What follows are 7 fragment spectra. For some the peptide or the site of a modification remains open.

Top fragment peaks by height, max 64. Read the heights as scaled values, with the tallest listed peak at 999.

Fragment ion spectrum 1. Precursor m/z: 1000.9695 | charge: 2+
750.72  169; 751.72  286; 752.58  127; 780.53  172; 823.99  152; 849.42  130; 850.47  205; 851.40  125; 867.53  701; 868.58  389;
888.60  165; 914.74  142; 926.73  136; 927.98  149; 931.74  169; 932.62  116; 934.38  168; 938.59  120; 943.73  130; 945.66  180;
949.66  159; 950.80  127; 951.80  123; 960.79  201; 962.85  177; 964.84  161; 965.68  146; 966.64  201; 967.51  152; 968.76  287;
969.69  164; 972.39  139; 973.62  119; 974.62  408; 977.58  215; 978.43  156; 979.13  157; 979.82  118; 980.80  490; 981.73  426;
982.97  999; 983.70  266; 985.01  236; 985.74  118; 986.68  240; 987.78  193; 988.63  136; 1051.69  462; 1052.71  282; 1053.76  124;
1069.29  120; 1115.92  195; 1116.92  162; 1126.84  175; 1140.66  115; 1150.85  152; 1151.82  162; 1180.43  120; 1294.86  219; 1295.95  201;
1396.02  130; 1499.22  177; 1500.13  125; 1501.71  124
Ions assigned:
ion	m/z
y6	780.53
b8 or y7-NH3	850.47
y7	867.53
y7 iso1	868.58
b9	949.66
y8	980.80
y9	1051.69
y9 iso1	1052.71
y10	1150.85
y12	1294.86
y12 iso1	1295.95
y13	1396.02
Best match: LTEFNTGSVALSSEEMER as its M+1 isotope - high
Calculated mass: 1998.9204 Da | Species: Selaginella moellendorffii

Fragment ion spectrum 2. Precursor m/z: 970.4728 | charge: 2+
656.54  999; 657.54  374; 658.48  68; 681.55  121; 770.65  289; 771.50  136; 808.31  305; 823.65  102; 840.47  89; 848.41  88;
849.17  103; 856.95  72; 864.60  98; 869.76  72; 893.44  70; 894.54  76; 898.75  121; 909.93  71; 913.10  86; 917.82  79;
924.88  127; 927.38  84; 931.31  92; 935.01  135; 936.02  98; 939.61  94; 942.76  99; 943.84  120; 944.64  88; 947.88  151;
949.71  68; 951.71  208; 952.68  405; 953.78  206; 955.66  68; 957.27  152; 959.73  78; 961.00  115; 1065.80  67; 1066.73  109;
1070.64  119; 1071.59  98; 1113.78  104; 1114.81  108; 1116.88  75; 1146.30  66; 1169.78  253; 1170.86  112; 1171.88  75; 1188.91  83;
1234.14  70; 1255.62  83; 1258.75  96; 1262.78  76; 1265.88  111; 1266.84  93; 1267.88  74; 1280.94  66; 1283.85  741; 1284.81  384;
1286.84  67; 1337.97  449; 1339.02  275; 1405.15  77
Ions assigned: nothing assigned
Best match: unassigned

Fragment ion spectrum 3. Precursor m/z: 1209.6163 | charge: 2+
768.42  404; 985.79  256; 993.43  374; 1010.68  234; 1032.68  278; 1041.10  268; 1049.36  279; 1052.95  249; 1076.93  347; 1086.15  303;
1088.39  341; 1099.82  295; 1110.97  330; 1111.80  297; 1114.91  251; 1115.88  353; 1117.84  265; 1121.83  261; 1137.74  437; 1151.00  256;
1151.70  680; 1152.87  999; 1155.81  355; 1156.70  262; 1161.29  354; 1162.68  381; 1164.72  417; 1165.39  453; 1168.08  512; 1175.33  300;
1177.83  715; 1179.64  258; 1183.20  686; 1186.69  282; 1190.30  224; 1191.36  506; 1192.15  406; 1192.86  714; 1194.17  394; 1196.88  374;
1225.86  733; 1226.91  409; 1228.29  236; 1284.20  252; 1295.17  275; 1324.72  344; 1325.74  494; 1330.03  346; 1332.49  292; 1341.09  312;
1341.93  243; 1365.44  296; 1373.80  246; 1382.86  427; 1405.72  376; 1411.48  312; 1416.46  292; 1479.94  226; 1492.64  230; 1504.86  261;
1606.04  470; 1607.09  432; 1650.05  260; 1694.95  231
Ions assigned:
ion	m/z
y6	768.42
b11	1192.86
y11	1225.86
y11 iso1	1226.91
y12	1324.72
b14	1479.94
y15	1606.04
y15 iso1	1607.09
b16	1650.05
Best match: VEEILNNPALVDDGGIYTLSER as its M+1 isotope - moderate

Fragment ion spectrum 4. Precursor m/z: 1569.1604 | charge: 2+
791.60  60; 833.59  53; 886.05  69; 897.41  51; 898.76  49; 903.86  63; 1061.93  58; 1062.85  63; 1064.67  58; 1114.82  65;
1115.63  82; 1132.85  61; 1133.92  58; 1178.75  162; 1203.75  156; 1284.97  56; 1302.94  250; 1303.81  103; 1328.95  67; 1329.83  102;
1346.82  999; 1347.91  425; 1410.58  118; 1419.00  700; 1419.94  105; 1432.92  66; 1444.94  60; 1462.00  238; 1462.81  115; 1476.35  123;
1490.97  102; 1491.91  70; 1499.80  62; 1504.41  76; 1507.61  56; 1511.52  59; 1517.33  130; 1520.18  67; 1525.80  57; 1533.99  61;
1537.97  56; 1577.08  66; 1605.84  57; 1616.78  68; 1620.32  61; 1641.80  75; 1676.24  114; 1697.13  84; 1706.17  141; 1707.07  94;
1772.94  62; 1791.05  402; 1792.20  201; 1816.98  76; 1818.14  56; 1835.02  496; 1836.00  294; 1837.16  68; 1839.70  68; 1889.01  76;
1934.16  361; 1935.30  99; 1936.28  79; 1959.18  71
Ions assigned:
ion	m/z
y7	791.60
b11	1061.93
y10	1064.67
b12-H2O	1114.82
b12-NH3	1115.63
b12	1132.85
y11	1178.75
b13	1203.75
b14-H2O	1284.97
b14	1302.94
b14 iso1	1303.81
y13-H2O	1328.95
y13-NH3	1329.83
y13	1346.82
y13 iso1	1347.91
y28(2+)	1419.00
y14-NH3	1444.94
y14	1462.00
y14 iso1	1462.81
y29(2+)	1476.35
y15	1577.08
y16	1706.17
y16 iso1	1707.07
b18-H2O	1772.94
b18	1791.05
b18 iso1	1792.20
y17-H2O	1816.98
y17-H2O iso1	1818.14
y17	1835.02
y17 iso1	1836.00
y18	1934.16
y18 iso1	1935.30
b20	1959.18
Best match: NADPFSATEGAAAVEEDDPANGSEEAEEEGK as its M+1 isotope - high
Calculated mass: 3135.2912 Da | Species: Selaginella moellendorffii

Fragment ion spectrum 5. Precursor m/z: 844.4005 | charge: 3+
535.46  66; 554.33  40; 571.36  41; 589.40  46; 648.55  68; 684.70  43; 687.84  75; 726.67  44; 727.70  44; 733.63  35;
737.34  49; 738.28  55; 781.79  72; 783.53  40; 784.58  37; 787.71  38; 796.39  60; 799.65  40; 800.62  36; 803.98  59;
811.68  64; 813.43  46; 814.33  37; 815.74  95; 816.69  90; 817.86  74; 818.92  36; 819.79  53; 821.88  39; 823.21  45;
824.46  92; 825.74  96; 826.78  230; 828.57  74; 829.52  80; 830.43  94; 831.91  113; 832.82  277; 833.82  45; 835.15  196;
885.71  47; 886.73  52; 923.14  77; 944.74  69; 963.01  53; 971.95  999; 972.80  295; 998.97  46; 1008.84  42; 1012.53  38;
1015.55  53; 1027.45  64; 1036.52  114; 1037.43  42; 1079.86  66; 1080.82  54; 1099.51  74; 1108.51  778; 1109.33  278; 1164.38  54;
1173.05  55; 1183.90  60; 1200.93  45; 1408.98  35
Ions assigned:
ion	m/z
b5	589.40
y14(2+)	687.84
y15(2+)	737.34
y17(2+)	815.74
y20(2+)	971.95
b20(2+)	998.97
y21(2+)	1036.52
y23(2+)	1108.51
y24(2+)	1173.05
Best match: WEGSEPSQ[+0.9840]GVVASGSHTDAIPYAGK - moderate; WEGSEPSQGVVASGSHTDAIPYAGK as its M+1 isotope - very low
Species: Selaginella moellendorffii

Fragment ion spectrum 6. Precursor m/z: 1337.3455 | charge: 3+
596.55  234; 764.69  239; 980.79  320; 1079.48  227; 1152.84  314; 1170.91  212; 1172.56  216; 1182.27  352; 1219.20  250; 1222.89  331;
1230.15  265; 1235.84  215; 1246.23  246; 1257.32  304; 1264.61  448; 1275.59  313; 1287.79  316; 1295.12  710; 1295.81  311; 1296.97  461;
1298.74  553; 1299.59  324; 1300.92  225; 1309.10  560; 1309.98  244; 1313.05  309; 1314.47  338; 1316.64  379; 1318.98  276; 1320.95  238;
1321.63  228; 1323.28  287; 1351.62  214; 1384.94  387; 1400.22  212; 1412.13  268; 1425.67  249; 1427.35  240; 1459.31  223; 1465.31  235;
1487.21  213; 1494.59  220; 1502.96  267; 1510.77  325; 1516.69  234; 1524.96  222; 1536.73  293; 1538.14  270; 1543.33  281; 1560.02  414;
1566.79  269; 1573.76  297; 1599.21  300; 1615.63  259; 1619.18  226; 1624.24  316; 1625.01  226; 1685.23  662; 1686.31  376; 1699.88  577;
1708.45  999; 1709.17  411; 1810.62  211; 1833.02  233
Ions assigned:
ion	m/z
y5	596.55
y7	764.69
y9	980.79
b24-H2O(2+)	1172.56
y24(2+)	1287.79
y12	1309.10
y12 iso1	1309.98
y29(2+)	1516.69
y30(2+)	1560.02
b31(2+)	1573.76
b32(2+)	1624.24
b18	1709.17
Best match: ASIHETGPVSTSN[+0.9840]GPGSQPILTDLLDLNVDDTPAPPVQR - low; ASIHETGPVSTSNGPGSQPILTDLLDLNVDDTPAPPVQR as its M+1 isotope - very low

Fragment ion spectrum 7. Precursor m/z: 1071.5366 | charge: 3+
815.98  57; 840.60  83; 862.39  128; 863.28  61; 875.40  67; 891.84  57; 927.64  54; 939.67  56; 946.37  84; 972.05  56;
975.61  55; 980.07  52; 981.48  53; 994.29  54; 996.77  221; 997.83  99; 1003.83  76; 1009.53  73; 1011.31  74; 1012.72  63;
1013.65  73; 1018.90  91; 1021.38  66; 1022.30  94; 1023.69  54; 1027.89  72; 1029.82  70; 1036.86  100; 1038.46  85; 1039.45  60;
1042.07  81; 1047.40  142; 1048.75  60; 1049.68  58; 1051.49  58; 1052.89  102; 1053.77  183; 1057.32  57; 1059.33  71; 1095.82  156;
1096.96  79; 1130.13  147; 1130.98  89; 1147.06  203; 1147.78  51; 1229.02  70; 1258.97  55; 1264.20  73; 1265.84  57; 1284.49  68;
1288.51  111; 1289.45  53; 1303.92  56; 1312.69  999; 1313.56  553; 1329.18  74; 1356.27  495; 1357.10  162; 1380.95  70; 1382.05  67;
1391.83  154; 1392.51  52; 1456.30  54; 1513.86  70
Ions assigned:
ion	m/z
y16(2+)	815.98
b10	1021.38
b19(2+) or y29-H2O(3+)	1036.86
y21(2+)	1147.06
y23(2+)	1264.20
y24(2+)	1312.69
y25(2+)	1356.27
y26(2+)	1391.83
y27(2+)	1456.30
Best match: SVDEASPAYTDLFWVVHPGGPAILDQ[+0.9840]VEAK - moderate

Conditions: Sample species: Selaginella moellendorffii. enzyme=trypsin. The instrument was Orbitrap Fusion Lumos. The fragment scans are low resolution (about ±0.5 m/z).